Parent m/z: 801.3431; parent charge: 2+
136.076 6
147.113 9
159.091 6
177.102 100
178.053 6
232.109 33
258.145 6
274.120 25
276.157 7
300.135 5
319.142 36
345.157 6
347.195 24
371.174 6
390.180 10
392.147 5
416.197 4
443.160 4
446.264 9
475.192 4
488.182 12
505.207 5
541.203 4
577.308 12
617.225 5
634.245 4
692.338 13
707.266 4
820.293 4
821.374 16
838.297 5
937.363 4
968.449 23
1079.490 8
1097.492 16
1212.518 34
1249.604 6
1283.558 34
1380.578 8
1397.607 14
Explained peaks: 177.102: a1, 319.142: b2, 1212.518: y10, 1283.558: y11, 347.195: y3, 968.449: y8, 821.374: y7, 1097.492: y9, 1397.607: y12, 692.338: y6, 488.182: b4-NH3, 577.308: y5, 390.180: b3, 446.264: y4, 147.113: y1, 1079.490: y9-H2O, 1380.578: y12-NH3, 276.157: y2, 258.145: y2-H2O, 392.147: internal DEF, 505.207: b4, 617.225: b5-NH3, 634.245: b5, 475.192: internal EDMV
Candidate: [Carbamidomethyl]-FNADEFEDMVAEK [favoured, 80%] / anything else [outside chance, 20%]
Measured neutral mass: 1600.672 Da

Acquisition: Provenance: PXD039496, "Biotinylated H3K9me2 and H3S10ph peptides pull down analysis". The sample under study is from Mus musculus. Experimental condition: strain: EGFP-SSC cell line; material: spermatogonial stem cell lysate; treatment: H3K9me2 peptide bait; time: 48 h differentiation co-culture; extract: biotin-streptavidin peptide pull-down, on-bead digest. Digest: trypsin. MS used: Orbitrap Fusion Lumos. Charge deconvolution was applied to those fragments whose charge was readable.